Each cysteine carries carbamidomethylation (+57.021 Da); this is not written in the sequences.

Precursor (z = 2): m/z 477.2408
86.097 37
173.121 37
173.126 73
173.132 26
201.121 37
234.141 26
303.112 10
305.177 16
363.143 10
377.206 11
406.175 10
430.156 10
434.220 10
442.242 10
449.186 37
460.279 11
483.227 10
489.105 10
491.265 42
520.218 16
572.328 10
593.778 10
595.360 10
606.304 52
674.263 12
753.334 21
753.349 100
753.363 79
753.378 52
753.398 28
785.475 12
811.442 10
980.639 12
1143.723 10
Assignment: SLFDWASK
Chance of being right: 98%
Modifications: none | Theoretical neutral mass: 952.4654 Da | Intensity explained: 36%
Matched peaks:
234.141	y2
305.177	y3
491.265	y4
753.363	y6
201.121	b2
173.126	a2
86.097	L/I immonium

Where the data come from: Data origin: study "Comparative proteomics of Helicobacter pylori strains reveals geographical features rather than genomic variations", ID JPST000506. Cleavage enzyme: trypsin.